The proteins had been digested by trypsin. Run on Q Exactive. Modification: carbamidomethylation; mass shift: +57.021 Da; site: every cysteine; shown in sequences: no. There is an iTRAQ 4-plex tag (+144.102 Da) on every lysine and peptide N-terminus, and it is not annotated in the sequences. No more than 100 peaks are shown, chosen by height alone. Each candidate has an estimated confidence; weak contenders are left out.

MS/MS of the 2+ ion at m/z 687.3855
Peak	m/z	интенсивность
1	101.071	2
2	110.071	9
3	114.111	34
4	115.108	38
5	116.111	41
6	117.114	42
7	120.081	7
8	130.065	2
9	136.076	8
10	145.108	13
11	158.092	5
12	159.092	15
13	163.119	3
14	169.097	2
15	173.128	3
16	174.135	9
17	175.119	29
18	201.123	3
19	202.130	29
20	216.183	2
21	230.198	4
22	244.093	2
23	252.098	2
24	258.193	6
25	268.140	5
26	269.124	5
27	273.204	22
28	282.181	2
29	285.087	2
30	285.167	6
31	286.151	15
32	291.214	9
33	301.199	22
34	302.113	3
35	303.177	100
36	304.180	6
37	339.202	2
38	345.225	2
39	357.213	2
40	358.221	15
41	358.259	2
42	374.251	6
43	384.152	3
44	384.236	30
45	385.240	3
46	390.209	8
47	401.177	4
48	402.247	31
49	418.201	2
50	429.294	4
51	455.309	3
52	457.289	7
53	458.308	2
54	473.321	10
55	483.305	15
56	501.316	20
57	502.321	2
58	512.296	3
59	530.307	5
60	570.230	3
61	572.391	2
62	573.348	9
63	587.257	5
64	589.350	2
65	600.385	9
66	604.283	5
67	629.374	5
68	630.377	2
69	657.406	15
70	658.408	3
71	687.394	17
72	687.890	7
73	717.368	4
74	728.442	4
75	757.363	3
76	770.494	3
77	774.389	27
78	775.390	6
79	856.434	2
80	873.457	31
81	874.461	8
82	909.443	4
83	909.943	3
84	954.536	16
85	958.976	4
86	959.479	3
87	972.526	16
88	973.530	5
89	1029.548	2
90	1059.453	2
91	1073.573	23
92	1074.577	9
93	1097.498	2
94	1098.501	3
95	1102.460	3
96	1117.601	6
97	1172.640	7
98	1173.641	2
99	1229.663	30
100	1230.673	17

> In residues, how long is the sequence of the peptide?
11 residues.

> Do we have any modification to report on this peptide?
None.

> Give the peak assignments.
175.119 → y1 +R
303.177 → y2 +Q
418.201 → y3 +D
604.283 → y4 +W
717.368 → y5 +L
774.389 → y6 +G
873.457 → y7 +V
972.526 → y8 +V
1073.573 → y9 +T
1172.640 → y10 +V
202.130 → b1 +G
301.199 → b2 +V
402.247 → b3 +T
501.316 → b4 +V
600.385 → b5 +V
657.406 → b6 +G
770.494 → b7 +L
158.092 → y1-NH3
285.167 → y2-H2O
286.151 → y2-NH3
401.177 → y3-NH3
587.257 → y4-NH3
757.363 → y6-NH3
856.434 → y7-NH3
384.236 → b3-H2O
483.305 → b4-H2O
174.135 → a1
273.204 → a2
374.251 → a3
473.321 → a4
572.391 → a5
173.128 → internal VT-CO
201.123 → internal VT
244.093 → internal DQ
302.113 → internal WD
357.213 → internal TVVG
101.071 → immonium Q
159.092 → immonium W
145.108 → cleaved tag
114.111 → reporter ion
115.108 → reporter ion
116.111 → reporter ion
117.114 → reporter ion
304.180 → y2 M+1
385.240 → b3-H2O M+1
502.321 → b4 M+1
658.408 → b6 M+1
775.390 → y6 M+1
874.461 → y7 M+1
973.530 → y8 M+1
1074.577 → y9 M+1
1173.641 → y10 M+1

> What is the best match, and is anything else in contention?
GVTVVGLWDQR
Match confidence: 0.99

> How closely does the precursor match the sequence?
Calculated m/z: 687.3865; error: -1.5 ppm.